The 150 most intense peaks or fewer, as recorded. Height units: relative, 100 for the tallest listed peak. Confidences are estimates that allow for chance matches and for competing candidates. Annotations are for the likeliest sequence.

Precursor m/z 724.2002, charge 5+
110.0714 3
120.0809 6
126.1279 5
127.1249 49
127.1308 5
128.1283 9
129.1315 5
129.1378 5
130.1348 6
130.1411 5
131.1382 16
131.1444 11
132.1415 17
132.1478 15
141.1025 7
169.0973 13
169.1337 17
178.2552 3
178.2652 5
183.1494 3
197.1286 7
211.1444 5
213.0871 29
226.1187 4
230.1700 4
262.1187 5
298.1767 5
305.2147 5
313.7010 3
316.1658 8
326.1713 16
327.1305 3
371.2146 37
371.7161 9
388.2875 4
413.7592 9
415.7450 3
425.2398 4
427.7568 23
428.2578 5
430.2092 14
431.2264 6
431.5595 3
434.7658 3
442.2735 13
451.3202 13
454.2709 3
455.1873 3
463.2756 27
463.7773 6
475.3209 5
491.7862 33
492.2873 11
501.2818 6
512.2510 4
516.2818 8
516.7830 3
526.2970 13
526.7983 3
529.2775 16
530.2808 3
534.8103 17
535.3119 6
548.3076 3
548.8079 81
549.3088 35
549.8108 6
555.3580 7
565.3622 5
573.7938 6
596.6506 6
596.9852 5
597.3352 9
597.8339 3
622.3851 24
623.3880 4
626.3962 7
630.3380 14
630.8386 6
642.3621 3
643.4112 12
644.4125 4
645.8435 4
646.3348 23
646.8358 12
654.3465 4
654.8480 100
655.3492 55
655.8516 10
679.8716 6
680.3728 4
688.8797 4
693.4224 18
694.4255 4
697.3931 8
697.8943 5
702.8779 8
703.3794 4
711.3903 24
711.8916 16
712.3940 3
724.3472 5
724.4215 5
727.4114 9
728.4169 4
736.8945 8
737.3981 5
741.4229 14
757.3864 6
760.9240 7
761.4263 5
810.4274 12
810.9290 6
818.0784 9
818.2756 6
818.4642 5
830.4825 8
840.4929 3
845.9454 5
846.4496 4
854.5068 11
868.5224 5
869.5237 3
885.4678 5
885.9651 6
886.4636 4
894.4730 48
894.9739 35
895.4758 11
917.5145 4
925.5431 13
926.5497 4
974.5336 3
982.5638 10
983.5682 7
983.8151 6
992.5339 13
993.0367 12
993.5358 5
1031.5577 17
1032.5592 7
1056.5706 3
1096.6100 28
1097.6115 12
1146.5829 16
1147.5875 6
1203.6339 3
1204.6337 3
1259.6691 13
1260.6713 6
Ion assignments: 110.0714 imm. H, 120.0809 imm. F, 126.1279 tag reporter, 127.1249 tag reporter, 127.1308 tag reporter, 128.1283 tag reporter, 129.1315 tag reporter, 129.1378 tag reporter, 130.1348 tag reporter, 130.1411 tag reporter, 131.1382 tag reporter, 131.1444 tag reporter, 132.1415 tag reporter, 132.1478 tag reporter, 141.1025 PA-CO internal, 169.0973 PA internal, 169.1337 PV-CO internal, 183.1494 LP-CO internal, 197.1286 PV internal, 211.1444 LP internal, 213.0871 PD internal, 262.1187 FN internal, 305.2147 intact tag, 313.7010 b3^2, 316.1658 PAF internal, 326.1713 PDL internal, 327.1305 NPD internal, 371.2146 b4^2, 371.7161 b4^2 M+1, 415.7450 y5^2, 425.2398 PDLV internal, 427.7568 b5^2, 428.2578 b5^2 M+1, 430.2092 PAFN internal, 442.2735 b1, 451.3202 y1, 454.2709 b6-H2O^2, 463.2756 b6^2, 463.7773 b6^2 M+1, 491.7862 b7^2, 492.2873 b7^2 M+1, 516.2818 y8^2, 516.7830 y8^2 M+1, 529.2775 PAFNV internal, 530.2808 PAFNV internal M+1, 548.8079 b8^2, 549.3088 b8^2 M+1, 549.8108 b8^2 M+2, 555.3580 b2, 565.3622 y2, 573.7938 y9^2, 596.6506 y15^3, 596.9852 y15^3 M+1, 597.3352 b9^2, 597.8339 b9^2 M+1, 622.3851 y3, 623.3880 y3 M+1, 626.3962 b3, 630.3380 y10^2, 630.8386 y10^2 M+1, 642.3621 PAFNVI internal, 645.8435 b10-H2O^2, 646.3348 b10-NH3^2, 646.8358 b10-NH3^2 M+1, 654.8480 b10^2, 655.3492 b10^2 M+1, 655.8516 b10^2 M+2, 679.8716 y11^2, 680.3728 y11^2 M+1, 693.4224 y4, 694.4255 y4 M+1, 702.8779 b11-NH3^2, 703.3794 b11-NH3^2 M+1, 711.3903 b11^2, 711.8916 b11^2 M+1, 712.3940 b11^2 M+2, 736.8945 y12^2, 737.3981 y12^2 M+1, 741.4229 b4, 760.9240 b12^2, 761.4263 b12^2 M+1, 810.4274 y13^2, 810.9290 y13^2 M+1, 830.4825 y5, 845.9454 y14^2, 846.4496 y14^2 M+1, 854.5068 b5, 885.4678 y15-H2O^2, 885.9651 y15-NH3^2, 886.4636 y15-NH3^2 M+1, 894.4730 y15^2, 894.9739 y15^2 M+1, 895.4758 y15^2 M+2, 917.5145 y6, 925.5431 b6, 926.5497 b6 M+1, 974.5336 y7, 982.5638 b7, 983.5682 b7 M+1, 992.5339 y17^2, 993.0367 y17^2 M+1, 993.5358 y17^2 M+2, 1031.5577 y8, 1032.5592 y8 M+1, 1096.6100 b8, 1097.6115 b8 M+1, 1146.5829 y9, 1147.5875 y9 M+1, 1259.6691 y10, 1260.6713 y10 M+1
Candidate: (tmtpro)-HIADLAGNPDLVLPVPAFNVIN(deam)GGSHAGNK(tmtpro)
Confidence in the match: 0.99
Modifications: a TMTpro tag on the N-terminus, deamidation on N22 and a TMTpro tag on K30; Monoisotopic mass: 3615.9659 Da; Bonds covered: 28 of 29; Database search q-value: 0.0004; Protein match: Beta-enolase (Eno3, P21550); Protein positions: 133-162; Observed mass: 3615.965 Da; Order not shown by the fragments: P14-V15

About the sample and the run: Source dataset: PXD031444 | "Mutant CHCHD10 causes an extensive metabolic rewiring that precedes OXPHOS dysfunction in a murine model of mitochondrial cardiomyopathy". The origin of the sample is Mus musculus. The sample: material: heart. Protease for the digest: trypsin. Instrument: Orbitrap Fusion Lumos, HCD.